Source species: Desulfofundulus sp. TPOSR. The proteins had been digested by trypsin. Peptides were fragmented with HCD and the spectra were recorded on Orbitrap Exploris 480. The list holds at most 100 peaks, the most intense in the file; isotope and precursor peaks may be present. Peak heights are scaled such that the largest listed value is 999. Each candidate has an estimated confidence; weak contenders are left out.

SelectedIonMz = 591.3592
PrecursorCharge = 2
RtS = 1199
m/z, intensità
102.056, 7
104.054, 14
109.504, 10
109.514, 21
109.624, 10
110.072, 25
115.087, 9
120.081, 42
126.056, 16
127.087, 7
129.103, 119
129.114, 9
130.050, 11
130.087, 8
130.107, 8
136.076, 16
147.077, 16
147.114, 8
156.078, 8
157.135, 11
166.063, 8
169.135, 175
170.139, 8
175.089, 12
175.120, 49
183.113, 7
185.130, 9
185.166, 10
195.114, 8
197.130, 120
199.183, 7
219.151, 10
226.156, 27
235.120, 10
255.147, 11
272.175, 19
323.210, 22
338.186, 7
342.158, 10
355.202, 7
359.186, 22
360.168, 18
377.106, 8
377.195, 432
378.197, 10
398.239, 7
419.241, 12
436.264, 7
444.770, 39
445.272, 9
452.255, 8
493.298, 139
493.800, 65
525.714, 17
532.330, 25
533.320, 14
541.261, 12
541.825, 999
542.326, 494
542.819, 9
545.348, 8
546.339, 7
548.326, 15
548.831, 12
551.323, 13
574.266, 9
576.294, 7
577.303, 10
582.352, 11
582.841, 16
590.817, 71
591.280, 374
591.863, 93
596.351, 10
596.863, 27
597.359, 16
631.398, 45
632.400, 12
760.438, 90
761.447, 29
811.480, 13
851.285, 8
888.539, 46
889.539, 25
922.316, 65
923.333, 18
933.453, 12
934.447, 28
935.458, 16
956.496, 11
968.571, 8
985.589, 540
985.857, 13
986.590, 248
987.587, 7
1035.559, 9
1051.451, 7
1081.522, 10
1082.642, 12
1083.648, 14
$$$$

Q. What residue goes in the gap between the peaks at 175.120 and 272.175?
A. The gap equals 97.055 and corresponds to proline (P), which has a residue mass of 97.053.

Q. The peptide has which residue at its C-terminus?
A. That is arginine (R).

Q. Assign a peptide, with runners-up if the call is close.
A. VPPKEVLFPR [high, 99%]

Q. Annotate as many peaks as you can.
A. 102.056 [imm(E)]; 120.081 [imm(F)]; 129.114 [imm(R)]; 169.135 [a2]; 170.139 [a2 M+1]; 175.120 [y1]; 195.114 [internal PP]; 197.130 [b2]; 226.156 [internal PK]; 255.147 [y2-NH3]; 272.175 [y2]; 323.210 [internal PPK]; 355.202 [internal PKE]; 419.241 [y3]; 436.264 [y7-NH3²⁺]; 444.770 [y7²⁺]; 445.272 [y7²⁺ M+1]; 452.255 [internal PPKE]; 493.298 [y8²⁺]; 493.800 [y8²⁺ M+1]; 532.330 [y4]; 533.320 [b5-H2O]; 541.825 [y9²⁺]; 542.326 [y9²⁺ M+1]; 551.323 [b5]; 582.352 [precursor-H2O²⁺]; 582.841 [precursor-NH3²⁺]; 631.398 [y5]; 632.400 [y5 M+1]; 760.438 [y6]; 761.447 [y6 M+1]; 888.539 [y7]; 889.539 [y7 M+1]; 968.571 [y8-NH3]; 985.589 [y8]; 986.590 [y8 M+1]; 987.587 [y8 M+2]; 1082.642 [y9]; 1083.648 [y9 M+1]

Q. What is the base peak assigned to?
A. m/z 541.825 is labelled y9²⁺, which refers to the last 9 residues (PPKEVLFPR), charge 2+.